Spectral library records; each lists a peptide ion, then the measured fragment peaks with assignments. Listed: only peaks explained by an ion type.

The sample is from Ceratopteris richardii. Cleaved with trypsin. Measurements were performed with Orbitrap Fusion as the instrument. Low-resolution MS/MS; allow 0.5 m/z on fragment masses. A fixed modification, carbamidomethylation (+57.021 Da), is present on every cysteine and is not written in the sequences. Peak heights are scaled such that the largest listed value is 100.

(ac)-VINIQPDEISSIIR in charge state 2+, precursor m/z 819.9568
369.12|25 (b3);
482.17|70 (b4);
515.29|6 (y9^2);
693.02|19 (y12^2);
749.42|32 (y13^2);
1029.47|100 (y9);
1030.46|57 (y9 M+1);
1064.54|11 (b9);
1140.64|6 (y10-NH3);
1157.59|66 (y10);
1158.67|22 (y10 M+1)
P(correct): 99%

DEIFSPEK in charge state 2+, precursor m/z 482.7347
216.97|8 (a2);
245.09|53 (b2);
258.07|6 (y2-H2O);
330.09|6 (a3);
358.15|37 (b3);
359.12|5 (b3 M+1);
373.34|5 (y3);
460.23|36 (y4);
461.17|10 (y4 M+1);
473.84|100 (precursor-H2O^2);
505.21|15 (b4);
592.31|17 (b5);
607.22|97 (y5);
608.23|23 (y5 M+1);
689.18|9 (b6);
720.41|70 (y6);
721.27|26 (y6 M+1)
P(correct): 95%

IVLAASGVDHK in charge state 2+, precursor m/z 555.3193
399.23|10 (y3);
468.22|10 (b5);
546.11|100 (precursor-H2O^2);
642.31|19 (y6);
711.33|12 (b8);
713.36|29 (y7);
714.41|11 (y7 M+1);
784.42|23 (y8);
785.28|9 (y8 M+1);
897.41|20 (y9);
898.35|9 (y9 M+1)
P(correct): 98%

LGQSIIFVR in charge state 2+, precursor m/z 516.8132
299.29|15 (b3);
386.28|11 (b4);
421.25|28 (y3);
431.95|33 (y7^2);
507.46|70 (precursor-H2O^2);
534.35|100 (y4);
535.29|27 (y4 M+1);
647.43|18 (y5);
734.45|39 (y6);
735.41|14 (y6 M+1);
919.55|13 (y8)
P(correct): 99%

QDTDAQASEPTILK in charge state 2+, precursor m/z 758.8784
443.11|9 (b4-NH3);
571.40|28 (y5);
700.35|12 (y6);
713.34|27 (b7-NH3);
730.40|14 (b7);
750.06|100 (precursor-H2O^2);
787.46|21 (y7);
788.40|8 (y7 M+1);
858.47|46 (y8);
859.45|16 (y8 M+1);
928.48|8 (b9-H2O);
986.56|22 (y9);
1057.67|6 (y10);
1257.52|10 (b12);
1273.61|12 (y12)
P(correct): 99%